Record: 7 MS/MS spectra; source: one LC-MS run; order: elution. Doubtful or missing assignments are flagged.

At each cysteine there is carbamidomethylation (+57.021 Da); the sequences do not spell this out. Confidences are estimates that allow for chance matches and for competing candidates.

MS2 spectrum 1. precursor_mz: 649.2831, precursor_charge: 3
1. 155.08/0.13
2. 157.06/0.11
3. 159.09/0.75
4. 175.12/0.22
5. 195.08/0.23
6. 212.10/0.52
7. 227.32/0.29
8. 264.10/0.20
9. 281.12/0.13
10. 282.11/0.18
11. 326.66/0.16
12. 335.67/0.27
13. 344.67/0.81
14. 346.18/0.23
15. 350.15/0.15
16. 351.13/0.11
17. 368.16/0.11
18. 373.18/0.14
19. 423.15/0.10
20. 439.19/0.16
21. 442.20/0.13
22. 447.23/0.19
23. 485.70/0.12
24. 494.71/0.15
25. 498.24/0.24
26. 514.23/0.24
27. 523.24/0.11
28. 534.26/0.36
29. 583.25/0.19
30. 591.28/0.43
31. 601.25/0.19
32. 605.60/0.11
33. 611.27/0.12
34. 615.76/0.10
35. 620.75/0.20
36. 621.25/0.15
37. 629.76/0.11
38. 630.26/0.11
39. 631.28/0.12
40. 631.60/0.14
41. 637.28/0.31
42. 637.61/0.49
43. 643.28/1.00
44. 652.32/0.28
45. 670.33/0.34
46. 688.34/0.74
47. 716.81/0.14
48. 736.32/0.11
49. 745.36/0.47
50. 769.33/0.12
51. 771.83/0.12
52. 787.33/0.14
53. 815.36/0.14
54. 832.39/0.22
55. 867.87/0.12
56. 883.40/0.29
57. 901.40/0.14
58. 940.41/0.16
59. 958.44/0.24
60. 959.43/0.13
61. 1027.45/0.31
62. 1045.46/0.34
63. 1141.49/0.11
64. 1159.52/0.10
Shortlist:
- NPSSAGSWNSGS[-18.0106]SGPGSTGNR (confidence 85%)
Annotated peaks: int(GP) = 155.08, int(S[-18.0106]S) = 157.06, immonium W = 159.09, y1 = 175.12, b2-NH3 = 195.08, b2 = 212.10, b3-H2O = 281.12, b3-NH3 = 282.11, y7-H2O^2 = 335.67, y7^2 = 344.67, y3 = 346.18, b4-H2O = 368.16, y8^2 = 373.18, b5-H2O = 439.19, y10-H2O^2 = 442.20, y4 = 447.23, b6 = 514.23, y12^2 = 523.24, y5 = 534.26, b7-H2O = 583.25, y6 = 591.28, b7 = 601.25, y20^3 = 611.27, prec-H2O^3 = 643.28, y7-H2O = 670.33, y7 = 688.34, y15^2 = 716.81, y16-H2O^2 = 736.32, y8 = 745.36, b8-H2O = 769.33, y17-H2O^2 = 771.83, b8 = 787.33, y9-NH3 = 815.36, y9 = 832.39, y19^2 = 867.87, y10-H2O = 883.40, y10 = 901.40, y11-H2O = 940.41, y11 = 958.44, y12-H2O = 1027.45, y12 = 1045.46, y13-H2O = 1141.49, y13 = 1159.52

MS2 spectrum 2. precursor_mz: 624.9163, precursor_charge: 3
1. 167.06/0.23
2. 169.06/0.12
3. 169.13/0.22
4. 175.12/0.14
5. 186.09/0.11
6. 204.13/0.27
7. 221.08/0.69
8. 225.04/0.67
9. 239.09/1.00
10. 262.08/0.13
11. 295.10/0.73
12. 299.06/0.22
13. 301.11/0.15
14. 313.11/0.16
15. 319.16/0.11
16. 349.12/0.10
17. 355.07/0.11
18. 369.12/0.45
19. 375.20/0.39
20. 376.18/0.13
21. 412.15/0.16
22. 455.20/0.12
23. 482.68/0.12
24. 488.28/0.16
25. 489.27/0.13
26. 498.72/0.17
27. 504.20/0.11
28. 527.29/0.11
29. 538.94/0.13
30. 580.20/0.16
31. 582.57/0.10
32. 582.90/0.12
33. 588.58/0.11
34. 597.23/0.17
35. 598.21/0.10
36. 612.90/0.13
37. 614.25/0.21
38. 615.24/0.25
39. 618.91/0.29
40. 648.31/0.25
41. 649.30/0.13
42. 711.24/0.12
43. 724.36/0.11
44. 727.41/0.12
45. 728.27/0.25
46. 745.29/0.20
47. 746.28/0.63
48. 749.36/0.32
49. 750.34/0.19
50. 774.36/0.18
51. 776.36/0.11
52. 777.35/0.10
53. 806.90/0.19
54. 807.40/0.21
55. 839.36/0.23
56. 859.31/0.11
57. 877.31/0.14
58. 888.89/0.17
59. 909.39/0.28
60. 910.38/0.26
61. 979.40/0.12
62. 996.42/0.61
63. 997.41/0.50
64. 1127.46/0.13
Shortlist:
- QGEN[+0.9840]GQMMSCTCLGNGK (confidence 95%)
Annotated peaks: b2-NH3 = 169.06, b2 = 186.09, y2 = 204.13, int(N[+0.9840]GQ) = 301.11, int(SCT) = 349.12, y4 = 375.20, b4-H2O = 412.15, y8^2 = 455.20, y5 = 488.28, y9^2 = 498.72, b6-H2O = 597.23, b6-NH3 = 598.21, b6 = 615.24, prec-H2O^3 = 618.91, y6 = 648.31, b7-H2O = 728.27, b7 = 746.28, y7 = 749.36, b8-H2O = 859.31, b8 = 877.31, y8 = 909.39, y9-NH3 = 979.40, y9 = 996.42, y10 = 1127.46

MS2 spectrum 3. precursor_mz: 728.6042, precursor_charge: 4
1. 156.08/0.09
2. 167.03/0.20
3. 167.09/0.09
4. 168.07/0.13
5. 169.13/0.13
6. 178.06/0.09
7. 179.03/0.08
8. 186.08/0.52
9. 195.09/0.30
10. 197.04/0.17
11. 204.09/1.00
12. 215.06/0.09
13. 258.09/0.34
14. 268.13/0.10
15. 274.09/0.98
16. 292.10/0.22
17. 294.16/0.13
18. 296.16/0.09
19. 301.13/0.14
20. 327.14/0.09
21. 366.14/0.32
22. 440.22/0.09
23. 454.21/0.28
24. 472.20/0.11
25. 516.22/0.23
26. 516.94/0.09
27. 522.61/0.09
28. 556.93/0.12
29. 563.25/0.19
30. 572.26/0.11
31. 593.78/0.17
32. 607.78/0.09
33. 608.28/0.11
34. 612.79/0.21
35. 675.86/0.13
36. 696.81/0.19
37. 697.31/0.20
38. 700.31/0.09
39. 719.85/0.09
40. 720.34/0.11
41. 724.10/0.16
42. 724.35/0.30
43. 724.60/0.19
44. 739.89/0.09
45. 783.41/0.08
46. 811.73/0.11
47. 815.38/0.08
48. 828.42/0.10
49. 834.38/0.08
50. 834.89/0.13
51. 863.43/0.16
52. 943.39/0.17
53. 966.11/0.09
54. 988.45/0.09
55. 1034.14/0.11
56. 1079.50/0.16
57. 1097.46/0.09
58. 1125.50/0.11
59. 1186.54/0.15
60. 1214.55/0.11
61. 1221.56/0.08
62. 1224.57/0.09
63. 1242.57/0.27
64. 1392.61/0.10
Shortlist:
- GHVLFRPTVSQQQSCPTCSTSLLNGH (confidence 90%)
Annotated peaks: y1 = 156.08, a2 = 167.09, b2 = 195.09, b3 = 294.16, y3 = 327.14, y4 = 440.22, b14^3 = 522.61, y11^2 = 593.78, b12^2 = 675.86, prec-H2O^4 = 724.10, b19^3 = 724.35, b13^2 = 739.89, b14^2 = 783.41, y8 = 828.42, b15^2 = 863.43, y9 = 988.45, y11 = 1186.54

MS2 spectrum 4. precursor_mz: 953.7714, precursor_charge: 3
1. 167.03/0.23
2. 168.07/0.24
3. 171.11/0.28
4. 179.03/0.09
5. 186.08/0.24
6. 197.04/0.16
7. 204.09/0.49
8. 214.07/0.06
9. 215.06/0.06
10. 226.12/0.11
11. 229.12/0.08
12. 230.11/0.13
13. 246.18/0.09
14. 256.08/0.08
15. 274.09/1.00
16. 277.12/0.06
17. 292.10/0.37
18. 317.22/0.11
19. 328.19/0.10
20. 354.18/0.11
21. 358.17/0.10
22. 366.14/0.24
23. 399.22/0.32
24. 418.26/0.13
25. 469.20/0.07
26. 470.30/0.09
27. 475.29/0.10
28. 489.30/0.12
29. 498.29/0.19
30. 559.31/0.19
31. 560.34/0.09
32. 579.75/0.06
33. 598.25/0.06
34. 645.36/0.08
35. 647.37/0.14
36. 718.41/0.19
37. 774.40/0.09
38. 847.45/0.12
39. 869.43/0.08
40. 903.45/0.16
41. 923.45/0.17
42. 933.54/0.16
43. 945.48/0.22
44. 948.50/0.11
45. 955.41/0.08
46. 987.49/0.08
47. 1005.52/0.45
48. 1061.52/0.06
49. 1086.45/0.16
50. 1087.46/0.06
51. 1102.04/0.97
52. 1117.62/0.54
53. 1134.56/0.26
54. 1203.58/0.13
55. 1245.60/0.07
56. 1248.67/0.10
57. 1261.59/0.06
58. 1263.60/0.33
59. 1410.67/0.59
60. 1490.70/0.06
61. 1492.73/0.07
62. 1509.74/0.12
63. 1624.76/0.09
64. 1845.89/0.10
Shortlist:
- FEVQGT[+79.9663]QQP[+15.9949]QQDEMPSPTFLTQVK (confidence 55%)
Annotated peaks: y2 = 246.18, b2 = 277.12, y4 = 475.29, y10^2 = 559.31, y6-NH3 = 718.41, y8 = 933.54, y10 = 1117.62, y11 = 1248.67, y13 = 1492.73

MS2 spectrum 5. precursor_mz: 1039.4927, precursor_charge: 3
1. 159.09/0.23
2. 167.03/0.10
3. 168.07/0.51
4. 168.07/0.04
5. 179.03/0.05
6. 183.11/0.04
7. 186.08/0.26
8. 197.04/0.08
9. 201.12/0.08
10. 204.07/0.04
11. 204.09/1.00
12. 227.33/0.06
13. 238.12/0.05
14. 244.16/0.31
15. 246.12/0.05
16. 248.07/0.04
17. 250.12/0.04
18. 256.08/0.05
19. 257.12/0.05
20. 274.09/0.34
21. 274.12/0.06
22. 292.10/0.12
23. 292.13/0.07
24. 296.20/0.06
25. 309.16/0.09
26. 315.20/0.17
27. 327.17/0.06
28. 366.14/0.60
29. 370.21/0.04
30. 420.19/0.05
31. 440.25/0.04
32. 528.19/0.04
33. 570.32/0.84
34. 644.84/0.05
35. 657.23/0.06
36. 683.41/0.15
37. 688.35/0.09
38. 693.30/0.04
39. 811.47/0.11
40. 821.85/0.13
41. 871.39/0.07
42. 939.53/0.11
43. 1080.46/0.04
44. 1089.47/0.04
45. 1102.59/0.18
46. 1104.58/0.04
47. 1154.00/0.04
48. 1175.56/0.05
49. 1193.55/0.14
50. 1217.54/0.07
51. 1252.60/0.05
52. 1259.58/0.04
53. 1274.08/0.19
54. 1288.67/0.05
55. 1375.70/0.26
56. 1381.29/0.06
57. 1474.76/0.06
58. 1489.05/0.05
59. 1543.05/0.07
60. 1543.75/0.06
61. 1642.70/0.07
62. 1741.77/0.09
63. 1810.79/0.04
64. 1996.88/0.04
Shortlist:
- VTISCSGSSSNIGN[+0.9840]NYVSWYQQLPGTAPK (confidence 50%)
- VTISCSGSSSNIGNN[+0.9840]YVSWYQQLPGTAPK (confidence 35%)
Annotated peaks under the best match: immonium W = 159.09, b2-H2O = 183.11, b2 = 201.12, y2 = 244.16, b3-H2O = 296.20, y3 = 315.20, int(PGTA) = 327.17, int(QQL) = 370.21, int(YQQ) = 420.19, y6 = 570.32, y11^2 = 644.84, y7 = 683.41, y12^2 = 688.35, y8 = 811.47, y9 = 939.53, b11 = 1080.46, y10 = 1102.59, b12 = 1193.55, y11 = 1288.67, y12 = 1375.70, y13 = 1474.76, b16 = 1642.70, b17 = 1741.77, b18-H2O = 1810.79, b19-H2O = 1996.88

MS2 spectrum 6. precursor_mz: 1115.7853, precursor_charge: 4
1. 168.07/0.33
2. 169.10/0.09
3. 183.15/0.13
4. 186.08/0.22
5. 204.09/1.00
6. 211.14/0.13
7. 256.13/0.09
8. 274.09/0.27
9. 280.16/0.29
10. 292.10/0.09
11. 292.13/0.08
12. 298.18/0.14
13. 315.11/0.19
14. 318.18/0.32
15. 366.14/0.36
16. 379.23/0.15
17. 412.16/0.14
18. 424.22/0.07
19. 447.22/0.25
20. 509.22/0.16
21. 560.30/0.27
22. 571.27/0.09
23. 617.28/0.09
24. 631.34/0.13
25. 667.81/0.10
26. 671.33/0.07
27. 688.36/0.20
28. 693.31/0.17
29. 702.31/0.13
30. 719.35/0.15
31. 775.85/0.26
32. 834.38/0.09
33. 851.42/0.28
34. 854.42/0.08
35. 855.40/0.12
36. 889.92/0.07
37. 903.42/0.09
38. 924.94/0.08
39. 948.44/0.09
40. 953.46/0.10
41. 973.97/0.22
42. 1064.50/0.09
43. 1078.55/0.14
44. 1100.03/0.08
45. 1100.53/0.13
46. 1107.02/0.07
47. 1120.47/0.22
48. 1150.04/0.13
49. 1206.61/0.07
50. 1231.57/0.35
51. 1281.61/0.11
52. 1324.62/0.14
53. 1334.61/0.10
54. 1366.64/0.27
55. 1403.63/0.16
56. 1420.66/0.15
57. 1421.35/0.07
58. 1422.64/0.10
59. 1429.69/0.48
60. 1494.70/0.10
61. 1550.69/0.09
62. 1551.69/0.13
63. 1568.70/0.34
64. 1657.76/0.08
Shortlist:
- VPTNYEVISSPAVTVSSTPSETGYSGPAVSSSYEHGKAPEHPR with an M+1 precursor (confidence 35%)
Annotated peaks: b3-H2O = 280.16, b3 = 298.18, y6-H2O = 688.36, y20^3 = 719.35, y17^2 = 924.94, y18^2 = 953.46, y21^2 = 1107.02, y13 = 1494.70, y30^2 = 1551.69

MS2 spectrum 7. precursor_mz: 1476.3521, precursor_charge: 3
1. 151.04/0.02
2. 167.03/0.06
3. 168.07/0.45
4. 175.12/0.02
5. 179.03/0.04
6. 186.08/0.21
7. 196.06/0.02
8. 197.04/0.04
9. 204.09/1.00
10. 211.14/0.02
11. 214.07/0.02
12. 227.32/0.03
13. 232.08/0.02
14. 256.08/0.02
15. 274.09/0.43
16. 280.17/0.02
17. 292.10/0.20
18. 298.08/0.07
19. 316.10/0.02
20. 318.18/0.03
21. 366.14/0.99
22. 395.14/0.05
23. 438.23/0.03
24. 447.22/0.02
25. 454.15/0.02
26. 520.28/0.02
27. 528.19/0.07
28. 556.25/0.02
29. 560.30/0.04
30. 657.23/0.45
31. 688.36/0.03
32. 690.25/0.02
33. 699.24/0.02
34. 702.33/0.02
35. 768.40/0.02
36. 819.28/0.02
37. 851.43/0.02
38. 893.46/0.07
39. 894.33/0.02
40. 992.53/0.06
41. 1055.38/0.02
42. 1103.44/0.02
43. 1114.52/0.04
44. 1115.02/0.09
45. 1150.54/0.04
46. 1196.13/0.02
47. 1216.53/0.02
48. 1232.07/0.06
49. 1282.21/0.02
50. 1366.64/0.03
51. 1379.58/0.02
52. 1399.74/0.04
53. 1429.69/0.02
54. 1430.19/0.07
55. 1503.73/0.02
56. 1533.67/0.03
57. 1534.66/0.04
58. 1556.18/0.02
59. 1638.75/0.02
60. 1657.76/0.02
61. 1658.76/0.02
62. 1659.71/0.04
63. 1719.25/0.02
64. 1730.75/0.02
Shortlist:
- CGPPPPIDNGDITSFPLSVYAPASSVEYQCQN[+0.9840]LYQLEGNK (confidence 50%)
- CGPPPPIDNGDITSFPLSVYAPASSVEYQ[+0.9840]CQNLYQLEGNK (confidence 30%)
Annotated peaks under the best match: y3 = 318.18, y4 = 447.22, y5 = 560.30, y6 = 688.36, y7 = 851.43, b11-NH3 = 1103.44, y19^2 = 1115.02, y20^2 = 1150.54, b12-NH3 = 1216.53, y21^2 = 1232.07, y25^2 = 1430.19, y26^2 = 1503.73, y13 = 1658.76

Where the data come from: Sample conditions: material: plasma. Proteins were cut into peptides with trypsin. Fragmentation by HCD.